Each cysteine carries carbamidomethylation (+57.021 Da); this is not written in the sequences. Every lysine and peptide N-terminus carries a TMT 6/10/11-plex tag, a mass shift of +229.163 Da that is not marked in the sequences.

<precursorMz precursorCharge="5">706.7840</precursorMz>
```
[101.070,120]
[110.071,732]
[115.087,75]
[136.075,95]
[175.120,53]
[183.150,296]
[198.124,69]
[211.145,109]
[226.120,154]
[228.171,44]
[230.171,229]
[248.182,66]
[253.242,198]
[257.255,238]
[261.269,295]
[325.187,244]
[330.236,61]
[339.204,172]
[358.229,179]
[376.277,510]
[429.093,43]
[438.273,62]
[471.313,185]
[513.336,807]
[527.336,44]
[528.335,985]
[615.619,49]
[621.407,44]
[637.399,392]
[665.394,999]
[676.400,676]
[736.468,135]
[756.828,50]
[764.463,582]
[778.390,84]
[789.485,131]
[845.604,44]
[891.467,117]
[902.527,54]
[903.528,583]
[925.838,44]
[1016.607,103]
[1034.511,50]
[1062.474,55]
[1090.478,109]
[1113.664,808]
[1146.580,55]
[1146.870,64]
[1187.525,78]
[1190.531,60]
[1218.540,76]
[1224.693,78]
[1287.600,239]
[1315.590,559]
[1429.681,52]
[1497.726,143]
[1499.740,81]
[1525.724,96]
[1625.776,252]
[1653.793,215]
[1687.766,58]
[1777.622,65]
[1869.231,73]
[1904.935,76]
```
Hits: {"QLGHVPQQCTRPMTSQPLQPINLYHK": "fairly high"}
Mods: only the fixed ones | Elemental formula: C150[13C]8H255N43[15N]2O42S2 | Theoretical neutral mass: 3528.8852 Da | Mass error: -0.4 ppm | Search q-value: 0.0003 | Protein: Microtubule-associated protein 1 (MGAL_10B001951, A0A8B6FCP0) | Species: Mytilus galloprovincialis | Neutral mass: 3528.884 Da
Assignments:
376.28	y1
513.34	y2
676.40	y3
789.49	y4
903.53	y5
1016.61	y6
1113.66	y7
358.23	b1
471.31	b2
528.34	b3
665.39	b4
764.46	b5
1224.69	y8-NH3
330.24	a1
637.40	a4
736.47	a5
183.15	internal PL-CO
198.12	internal PQ-CO
211.15	internal PL
226.12	internal PQ
325.19	internal VPQ
339.20	internal QPL
438.27	internal PINL
101.07	imm(Q)
110.07	imm(H)
136.08	imm(Y)
230.17	tag ion

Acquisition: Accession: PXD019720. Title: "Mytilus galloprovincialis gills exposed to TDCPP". The material is from Mytilus galloprovincialis. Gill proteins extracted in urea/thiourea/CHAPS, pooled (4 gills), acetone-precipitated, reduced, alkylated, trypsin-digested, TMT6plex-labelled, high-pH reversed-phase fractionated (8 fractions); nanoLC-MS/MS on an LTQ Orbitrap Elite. Sample details: run type: fraction series; material: gills; mixed conditions: control, solvent control (acetone) and TDCPP 10 µg/L at 7 and 28 days; extract: high pH reversed-phase peptide fraction; fraction: fraction 8. The protease here was trypsin. Acquired on LTQ Orbitrap Elite.